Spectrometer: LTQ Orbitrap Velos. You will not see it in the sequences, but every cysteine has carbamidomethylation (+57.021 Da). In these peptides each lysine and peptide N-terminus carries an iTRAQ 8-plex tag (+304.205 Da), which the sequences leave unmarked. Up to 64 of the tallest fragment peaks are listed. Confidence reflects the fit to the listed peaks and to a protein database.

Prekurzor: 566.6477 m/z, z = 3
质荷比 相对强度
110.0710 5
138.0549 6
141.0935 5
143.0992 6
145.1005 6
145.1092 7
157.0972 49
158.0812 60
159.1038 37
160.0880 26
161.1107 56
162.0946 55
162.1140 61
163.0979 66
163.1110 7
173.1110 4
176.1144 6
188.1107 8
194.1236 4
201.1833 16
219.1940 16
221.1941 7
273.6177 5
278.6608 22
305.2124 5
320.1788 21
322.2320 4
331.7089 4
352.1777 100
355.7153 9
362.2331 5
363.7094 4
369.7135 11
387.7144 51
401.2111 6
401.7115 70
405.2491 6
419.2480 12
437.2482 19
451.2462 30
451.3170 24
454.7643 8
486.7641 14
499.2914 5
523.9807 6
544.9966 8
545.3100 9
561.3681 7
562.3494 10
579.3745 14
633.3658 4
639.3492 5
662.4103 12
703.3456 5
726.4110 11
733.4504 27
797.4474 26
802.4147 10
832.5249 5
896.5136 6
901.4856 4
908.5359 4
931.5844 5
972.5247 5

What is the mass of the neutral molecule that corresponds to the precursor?
Computed: 1696.921 Da. Method: (m/z − 1.00728) × 3.

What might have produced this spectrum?
GHGM(ox)VVAM(ox)QK
Est. probability: 99%

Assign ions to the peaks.
110.07: Imm-H | 278.66: b3²⁺ | 305.21: whole tag | 331.71: y3-CH4SO²⁺ | 352.18: b4²⁺ | 362.23: b1 | 363.71: y3²⁺ | 401.71: b5²⁺ | 451.25: b6²⁺ | 451.32: y1 | 486.76: b7²⁺ | 499.29: b2 | 545.31: precursor-CH4SO³⁺ | 561.37: y2-H2O | 562.35: y2-NH3 | 579.37: y2 | 639.35: b4-CH4SO | 662.41: y3-CH4SO | 703.35: b4 | 726.41: y3 | 733.45: y4-CH4SO | 797.45: y4 | 802.41: b5 | 832.52: y5-CH4SO | 896.51: y5 | 901.49: b6 | 908.54: b7-CH4SO | 931.58: y6-CH4SO | 972.52: b7

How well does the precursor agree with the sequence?
Expected m/z 566.6477; deviation -0.1 ppm.

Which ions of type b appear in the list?
b1, b2, b3, b4, b5, b6 and b7.

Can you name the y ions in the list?
y1, y2, y3, y4 and y5.